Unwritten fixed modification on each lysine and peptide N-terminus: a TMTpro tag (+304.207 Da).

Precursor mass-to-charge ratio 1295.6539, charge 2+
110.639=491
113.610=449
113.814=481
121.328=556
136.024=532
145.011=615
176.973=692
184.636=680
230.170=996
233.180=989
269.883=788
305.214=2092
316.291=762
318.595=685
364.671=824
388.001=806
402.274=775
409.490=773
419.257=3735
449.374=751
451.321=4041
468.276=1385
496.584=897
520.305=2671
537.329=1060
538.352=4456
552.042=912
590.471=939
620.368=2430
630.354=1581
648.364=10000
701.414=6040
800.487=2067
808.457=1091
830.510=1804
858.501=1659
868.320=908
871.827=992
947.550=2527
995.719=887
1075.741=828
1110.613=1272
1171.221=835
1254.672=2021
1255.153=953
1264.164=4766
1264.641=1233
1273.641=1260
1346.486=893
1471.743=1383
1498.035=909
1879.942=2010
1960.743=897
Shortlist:
#1 NTQPIM[+15.9949]DTDGSYFVYSK | firm
Modified residues: oxidation on M6 | Theoretical neutral mass: 2589.2918 Da | Explained intensity: 56% | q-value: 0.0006 | Neutral mass: 2589.293 Da | Order taken from the database: P4-I5, M6-D9, G10-S11
Fragment ions: y1 451.321, y2 538.352, y3 701.414, y4 800.487, y5 947.550, y6 1110.613, y8 1254.672, b1 419.257, b2 520.305, b3 648.364, b5 858.501, b3-H2O 630.354, a3 620.368, a5 830.510, cleaved tag 305.214

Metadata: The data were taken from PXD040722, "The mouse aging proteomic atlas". The sample under study is from Mus musculus. Recorded for this sample: strain: C57BL/6J; genotype: wild type; mixed in run: ages 6, 15, 24 and 30 months. Cleaved with trypsin. The experiment used Orbitrap Fusion Lumos as its mass spectrometer.